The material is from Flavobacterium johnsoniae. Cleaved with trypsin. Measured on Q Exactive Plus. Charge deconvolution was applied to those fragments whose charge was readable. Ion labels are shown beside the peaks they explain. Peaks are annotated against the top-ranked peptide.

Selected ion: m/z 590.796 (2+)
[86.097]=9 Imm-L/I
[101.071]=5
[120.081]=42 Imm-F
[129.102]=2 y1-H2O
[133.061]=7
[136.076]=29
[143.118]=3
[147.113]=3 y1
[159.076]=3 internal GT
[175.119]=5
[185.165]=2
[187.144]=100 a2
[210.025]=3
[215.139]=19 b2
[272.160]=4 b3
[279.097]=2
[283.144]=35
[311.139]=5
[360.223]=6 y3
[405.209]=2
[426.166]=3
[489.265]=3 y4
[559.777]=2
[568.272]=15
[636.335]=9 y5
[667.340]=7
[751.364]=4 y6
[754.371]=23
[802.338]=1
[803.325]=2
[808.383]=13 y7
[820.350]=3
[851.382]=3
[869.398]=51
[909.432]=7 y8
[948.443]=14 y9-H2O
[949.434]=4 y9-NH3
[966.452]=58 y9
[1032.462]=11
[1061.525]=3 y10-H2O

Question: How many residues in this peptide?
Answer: A total of 11 residues.

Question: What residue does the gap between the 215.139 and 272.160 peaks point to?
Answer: For a gap of 57.021, the match is glycine (G), with residue mass 57.021.

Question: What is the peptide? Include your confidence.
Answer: TLGTGDFENVK
P(correct): 99%

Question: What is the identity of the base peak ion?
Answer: Ion a2 is the peak at m/z 187.144: the first 2 residues (TL), charge 1+, minus CO.

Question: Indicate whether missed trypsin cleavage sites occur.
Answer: None.

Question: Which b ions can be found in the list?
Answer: b2 and b3.

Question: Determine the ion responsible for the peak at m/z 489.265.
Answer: Identity of m/z 489.265: y4 - the last 4 residues (ENVK), charge 1+.